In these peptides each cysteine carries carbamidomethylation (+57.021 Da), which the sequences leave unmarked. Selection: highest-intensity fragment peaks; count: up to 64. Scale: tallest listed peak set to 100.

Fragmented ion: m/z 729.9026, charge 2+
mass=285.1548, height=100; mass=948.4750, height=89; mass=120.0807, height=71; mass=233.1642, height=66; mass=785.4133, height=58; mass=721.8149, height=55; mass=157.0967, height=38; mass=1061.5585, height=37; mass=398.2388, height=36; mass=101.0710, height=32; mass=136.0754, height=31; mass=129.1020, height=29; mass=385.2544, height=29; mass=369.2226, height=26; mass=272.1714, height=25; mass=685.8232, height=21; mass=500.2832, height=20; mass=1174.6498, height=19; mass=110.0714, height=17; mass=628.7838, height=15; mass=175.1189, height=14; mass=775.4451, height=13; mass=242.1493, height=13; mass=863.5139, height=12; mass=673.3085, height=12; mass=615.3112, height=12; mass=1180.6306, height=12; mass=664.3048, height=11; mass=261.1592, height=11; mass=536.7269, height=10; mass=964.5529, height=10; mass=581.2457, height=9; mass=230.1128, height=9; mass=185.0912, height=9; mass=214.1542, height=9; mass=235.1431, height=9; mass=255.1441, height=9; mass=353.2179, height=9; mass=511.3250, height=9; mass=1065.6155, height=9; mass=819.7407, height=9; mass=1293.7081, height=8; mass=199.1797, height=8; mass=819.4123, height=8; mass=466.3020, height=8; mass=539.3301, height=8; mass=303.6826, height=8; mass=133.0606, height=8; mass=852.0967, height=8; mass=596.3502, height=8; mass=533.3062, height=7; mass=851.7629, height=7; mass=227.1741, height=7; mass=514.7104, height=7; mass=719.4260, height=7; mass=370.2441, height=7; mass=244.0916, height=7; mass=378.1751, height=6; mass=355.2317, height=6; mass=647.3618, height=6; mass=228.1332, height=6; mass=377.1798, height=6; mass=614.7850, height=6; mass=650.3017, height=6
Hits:
1) GVQLLYGLDDLPR	near certain, 99%
Modified residues: none
Calculated mass: 1457.7878 Da
Error: +1.9 ppm
Share of listed intensity explained: 54%
Residues the ladder does not order: G1-V2, G7-L8
Interpreted peaks: imm. Q = 101.0710 | a2 = 129.1020 | imm. Y = 136.0754 | b2 = 157.0967 | y1 = 175.1189 | internal LL-CO = 199.1797 | internal QL-CO = 214.1542 | internal LL = 227.1741 | internal VQ = 228.1332 | internal QL = 242.1493 | y2-NH3 = 255.1441 | y2 = 272.1714 | b3 = 285.1548 | internal QLL = 355.2317 | a4 = 370.2441 | y3 = 385.2544 | b4 = 398.2388 | y4 = 500.2832 | b5 = 511.3250 | y5 = 615.3112 | y7 = 785.4133 | y8 = 948.4750 | y9 = 1061.5585 | y10 = 1174.6498

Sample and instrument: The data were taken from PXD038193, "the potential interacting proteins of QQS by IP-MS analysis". Source organism: Arabidopsis thaliana. For digestion, trypsin was used. Instrument: LTQ, HCD.